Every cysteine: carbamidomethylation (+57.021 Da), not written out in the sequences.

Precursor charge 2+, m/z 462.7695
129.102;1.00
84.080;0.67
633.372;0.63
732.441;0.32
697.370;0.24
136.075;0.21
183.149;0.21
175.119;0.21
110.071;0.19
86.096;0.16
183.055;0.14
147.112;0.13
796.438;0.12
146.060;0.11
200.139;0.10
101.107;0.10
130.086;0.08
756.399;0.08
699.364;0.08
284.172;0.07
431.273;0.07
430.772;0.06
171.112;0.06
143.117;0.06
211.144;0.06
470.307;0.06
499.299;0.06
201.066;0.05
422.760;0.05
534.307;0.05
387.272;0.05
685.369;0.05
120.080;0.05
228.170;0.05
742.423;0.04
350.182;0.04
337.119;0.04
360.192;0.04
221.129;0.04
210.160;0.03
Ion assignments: immonium K-NH3 at 84.080; immonium L/I at 86.096; a1 at 101.107; immonium Y at 136.075; y1 at 175.119; b2-H2O at 210.160; b2-NH3 at 211.144; b2 at 228.170; internal-M[Oxidation]IV at 360.192; y3 at 387.272; prec-CH4SO(2+) at 430.772; prec-CH4SO(2+) iso1 at 431.273; y4-CH4SO at 470.307; y4 at 534.307; y5-CH4SO at 633.372; y5 at 697.370; y6-CH4SO at 732.441; y6 at 796.438
Proposed sequence: KVYM[Oxidation]IVR, high, 99%
Calculated mass: 923.5263 Da; Mass error: -2.0 ppm; Matched intensity: 53%; Neutral mass: 923.524 Da

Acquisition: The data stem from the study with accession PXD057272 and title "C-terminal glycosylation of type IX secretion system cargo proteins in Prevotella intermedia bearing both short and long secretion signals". Species of origin: Prevotella intermedia ATCC 25611 = DSM 20706. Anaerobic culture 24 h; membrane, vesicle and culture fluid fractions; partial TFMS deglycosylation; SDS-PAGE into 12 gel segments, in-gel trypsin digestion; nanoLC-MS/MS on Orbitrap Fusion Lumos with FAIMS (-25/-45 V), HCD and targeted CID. Sample details: strain: ATCC 25611; medium: brain-heart infusion and tryptic soy broth with hemin, vitamin K and cysteine; time: 24 h growth. Proteins were proteolysed with trypsin. Mass spectrometer: Orbitrap Fusion Lumos.